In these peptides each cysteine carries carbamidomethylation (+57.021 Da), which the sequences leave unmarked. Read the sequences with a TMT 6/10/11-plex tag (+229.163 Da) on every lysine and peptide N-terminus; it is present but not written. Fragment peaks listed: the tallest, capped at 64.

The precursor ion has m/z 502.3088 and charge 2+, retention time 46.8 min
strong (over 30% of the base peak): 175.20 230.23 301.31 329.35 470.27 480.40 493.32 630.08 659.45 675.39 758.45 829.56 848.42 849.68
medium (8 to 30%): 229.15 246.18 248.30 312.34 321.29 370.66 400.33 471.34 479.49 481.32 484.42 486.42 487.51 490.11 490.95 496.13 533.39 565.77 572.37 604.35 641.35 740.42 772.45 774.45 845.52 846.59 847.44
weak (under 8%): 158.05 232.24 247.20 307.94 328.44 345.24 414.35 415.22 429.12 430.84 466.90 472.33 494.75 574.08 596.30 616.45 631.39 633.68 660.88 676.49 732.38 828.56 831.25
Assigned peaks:
ion	m/z
y_7	675.39
p-H2O 2+	493.32
b_7	829.56
b_6	758.45
y_1	175.20
b_1	329.35
b_5	659.45
a_1	301.31
b_3	471.34
b_6-H2O	740.42
b_5-H2O	641.35
y_6	604.35
y_5	533.39
b_2	400.33
b_4	572.37
y_2	246.18
y_2-NH3	229.15
y_4-NH3	415.22
y_1-NH3	158.05
y_7 13C	676.49
y_3	345.24
b_3 13C	472.33
y_4-H2O	414.35
Peptide call: VAATSVAR (confident, 99%)
Formula: C40[13C]4H79N12[15N]O13
Share of listed intensity explained: 49%
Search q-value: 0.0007
Taxon: Paratrimastix pyriformis
Order not shown by the fragments: none

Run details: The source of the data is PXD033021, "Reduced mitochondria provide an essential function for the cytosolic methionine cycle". Biological source: Paratrimastix pyriformis. Sample details: material: cells; tmt channels: differential centrifugation subcellular fractions (LOPIT). The sample was digested using trypsin. Recorded with CID fragmentation (instrument: Orbitrap Fusion). Fragments were measured at unit resolution, so match them within 0.5 m/z.